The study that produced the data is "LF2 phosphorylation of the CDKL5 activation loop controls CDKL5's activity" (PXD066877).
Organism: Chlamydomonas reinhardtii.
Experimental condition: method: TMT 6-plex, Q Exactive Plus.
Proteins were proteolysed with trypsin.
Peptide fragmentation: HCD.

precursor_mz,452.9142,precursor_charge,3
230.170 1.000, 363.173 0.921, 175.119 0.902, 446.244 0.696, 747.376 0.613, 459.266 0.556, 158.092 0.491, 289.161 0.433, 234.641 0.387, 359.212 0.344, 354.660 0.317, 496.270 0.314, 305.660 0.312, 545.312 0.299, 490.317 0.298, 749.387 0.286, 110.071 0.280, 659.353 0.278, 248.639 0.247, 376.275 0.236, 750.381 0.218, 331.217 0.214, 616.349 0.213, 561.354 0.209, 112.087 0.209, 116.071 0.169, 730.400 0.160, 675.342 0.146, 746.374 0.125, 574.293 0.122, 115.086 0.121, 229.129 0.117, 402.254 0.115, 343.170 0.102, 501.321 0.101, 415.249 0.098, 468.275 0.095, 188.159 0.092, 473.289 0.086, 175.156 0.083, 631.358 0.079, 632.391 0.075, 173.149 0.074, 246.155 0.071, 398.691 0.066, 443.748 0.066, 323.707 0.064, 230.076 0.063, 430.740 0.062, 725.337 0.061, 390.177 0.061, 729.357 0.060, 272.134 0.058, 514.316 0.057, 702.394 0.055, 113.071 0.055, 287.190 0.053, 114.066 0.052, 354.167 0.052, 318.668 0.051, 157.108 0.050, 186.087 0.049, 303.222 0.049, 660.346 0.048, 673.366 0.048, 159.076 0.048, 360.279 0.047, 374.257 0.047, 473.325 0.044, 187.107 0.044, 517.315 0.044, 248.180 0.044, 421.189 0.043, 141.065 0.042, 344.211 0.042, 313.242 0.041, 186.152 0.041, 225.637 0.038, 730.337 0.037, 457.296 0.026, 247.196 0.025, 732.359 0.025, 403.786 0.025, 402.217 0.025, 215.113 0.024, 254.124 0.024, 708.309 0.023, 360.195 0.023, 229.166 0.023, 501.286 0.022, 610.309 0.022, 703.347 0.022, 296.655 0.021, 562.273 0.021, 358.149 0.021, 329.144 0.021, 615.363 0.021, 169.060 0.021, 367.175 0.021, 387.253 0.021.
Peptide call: [TMT6plex]-EHNDAANK[TMT6plex]
Confidence in the match: 0.99
Chemical formula: C51[13C]8H95N15[15N]2O19
Calculated mass: 1355.7199 Da
Bonds covered: 7 of 7
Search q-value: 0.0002
Taxon: Chlamydomonas reinhardtii
Measured neutral mass: 1355.721 Da
Order not shown by the fragments: none
What each peak is:
110.071 H immonium
230.170 tag ion
248.639 b2(2+)
296.655 b3-H2O(2+)
305.660 b3(2+)
331.217 a1
354.167 b4-H2O(2+)
354.660 b4-NH3(2+)
359.212 b1
363.173 b4(2+)
376.275 y1
390.177 b5-NH3(2+)
398.691 b5(2+)
468.275 a2
473.289 y2-NH3
490.317 y2
496.270 b2
561.354 y3
610.309 b3
615.363 y4-NH3
632.391 y4
708.309 b4-NH3
725.337 b4